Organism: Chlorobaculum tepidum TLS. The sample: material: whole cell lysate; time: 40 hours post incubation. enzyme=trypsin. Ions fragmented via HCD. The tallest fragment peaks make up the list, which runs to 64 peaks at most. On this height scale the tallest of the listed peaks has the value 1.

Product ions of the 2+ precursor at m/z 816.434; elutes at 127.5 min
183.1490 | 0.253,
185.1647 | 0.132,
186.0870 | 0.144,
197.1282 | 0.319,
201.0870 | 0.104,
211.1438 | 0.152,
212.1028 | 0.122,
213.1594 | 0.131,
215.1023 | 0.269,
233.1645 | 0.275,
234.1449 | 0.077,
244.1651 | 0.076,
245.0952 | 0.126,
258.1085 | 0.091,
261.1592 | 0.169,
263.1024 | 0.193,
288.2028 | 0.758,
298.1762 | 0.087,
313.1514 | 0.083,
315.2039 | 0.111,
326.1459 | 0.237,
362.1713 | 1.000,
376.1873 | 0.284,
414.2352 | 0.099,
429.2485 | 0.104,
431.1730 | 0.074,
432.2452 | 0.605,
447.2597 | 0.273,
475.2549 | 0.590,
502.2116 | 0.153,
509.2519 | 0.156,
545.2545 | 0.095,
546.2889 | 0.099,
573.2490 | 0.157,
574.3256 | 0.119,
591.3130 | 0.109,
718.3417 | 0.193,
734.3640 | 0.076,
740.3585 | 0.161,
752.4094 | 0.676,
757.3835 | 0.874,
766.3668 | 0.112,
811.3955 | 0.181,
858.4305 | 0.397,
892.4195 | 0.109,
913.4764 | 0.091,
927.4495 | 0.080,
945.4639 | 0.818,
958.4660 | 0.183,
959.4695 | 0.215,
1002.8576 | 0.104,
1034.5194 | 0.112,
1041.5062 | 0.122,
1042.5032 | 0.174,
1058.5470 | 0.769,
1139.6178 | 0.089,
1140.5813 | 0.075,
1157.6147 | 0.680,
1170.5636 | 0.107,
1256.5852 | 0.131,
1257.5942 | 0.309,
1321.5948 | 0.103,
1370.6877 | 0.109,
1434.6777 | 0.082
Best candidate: VDFIVLSTPNNPTSK
Assignment confidence: 0.99
Calculated monoisotopic mass: 1630.8566 Da | Intensity explained: 58% | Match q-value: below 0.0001 | Protein match: Histidinol-phosphate aminotransferase (hisC, Q8KD01) | Position in protein: 146-160 | Organism: Chlorobaculum tepidum | Residues the ladder does not order: V1-D2, P9-N10, P12-T13, S14-K15
Assigned peaks:
185.16  internal IV-CO
212.10  internal PN
213.16  internal IV
215.10  b2
233.16  internal FI-CO
234.14  y2
261.16  internal FI
263.10  internal DF
313.15  internal TPN
326.15  internal PNN
362.17  b3
376.19  internal DFI
414.24  y4-H2O
432.25  y4
447.26  a4
475.25  b4
546.29  y5
574.33  b5
740.36  y7-NH3
757.38  y7
858.43  y8
927.45  y9-H2O
945.46  y9
1058.55  y10
1140.58  y11-NH3
1157.61  y11